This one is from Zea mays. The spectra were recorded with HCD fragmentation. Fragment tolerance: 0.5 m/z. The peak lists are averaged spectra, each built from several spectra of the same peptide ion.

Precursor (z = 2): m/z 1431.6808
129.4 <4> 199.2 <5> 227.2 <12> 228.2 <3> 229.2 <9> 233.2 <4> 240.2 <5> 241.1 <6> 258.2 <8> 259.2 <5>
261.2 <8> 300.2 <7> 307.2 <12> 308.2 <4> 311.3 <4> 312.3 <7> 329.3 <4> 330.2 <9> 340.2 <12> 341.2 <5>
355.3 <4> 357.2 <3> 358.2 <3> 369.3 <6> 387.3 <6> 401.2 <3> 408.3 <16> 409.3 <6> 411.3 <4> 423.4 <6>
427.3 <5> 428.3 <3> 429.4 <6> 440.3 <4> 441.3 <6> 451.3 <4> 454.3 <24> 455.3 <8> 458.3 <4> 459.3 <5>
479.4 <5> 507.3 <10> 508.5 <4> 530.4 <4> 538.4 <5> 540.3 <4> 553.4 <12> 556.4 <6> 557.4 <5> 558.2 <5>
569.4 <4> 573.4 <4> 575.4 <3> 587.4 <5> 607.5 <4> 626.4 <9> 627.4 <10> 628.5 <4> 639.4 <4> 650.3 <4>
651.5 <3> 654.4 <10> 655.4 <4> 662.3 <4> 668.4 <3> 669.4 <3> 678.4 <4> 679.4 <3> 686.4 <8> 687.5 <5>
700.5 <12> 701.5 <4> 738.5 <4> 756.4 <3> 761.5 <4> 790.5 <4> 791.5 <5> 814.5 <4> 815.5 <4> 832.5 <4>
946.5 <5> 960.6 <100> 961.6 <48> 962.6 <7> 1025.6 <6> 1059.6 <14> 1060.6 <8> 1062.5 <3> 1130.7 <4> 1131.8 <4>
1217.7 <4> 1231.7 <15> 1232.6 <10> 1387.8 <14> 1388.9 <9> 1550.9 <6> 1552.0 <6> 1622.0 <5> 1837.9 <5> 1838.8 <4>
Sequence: VEAEEQPEISEAYGVTAVPYFVFC(+57.02)K - almost certain
Modified residues: carbamidomethylation on C24 | Explained intensity: 52% | Cleavages seen: 17 of 24
Marked peaks: y7 = 960.6, y7 isotope = 961.6, y3 = 454.3, y10 = 1231.7, y8 = 1059.6, y12 = 1387.8, y4 = 553.4, y5 = 700.5, y2 = 307.2, y10 isotope = 1232.6, b2 = 229.2, y12 isotope = 1388.9, b6 = 686.4, y3 isotope = 455.3, y8 isotope = 1060.6, b3 = 300.2, b9 = 1025.6, b4 = 429.4, y13 = 1550.9, y13 isotope = 1552.0, b5 = 558.2, y14 = 1622.0, y16 = 1837.9, b6 isotope = 687.5, y9 = 1130.7, y5 isotope = 701.5, y21^2 = 1217.7, b4-18 = 411.3, b5-18 = 540.3, a5 = 530.4, y16 isotope = 1838.8, b6-17 = 669.4, a4 = 401.2, b6-18 = 668.4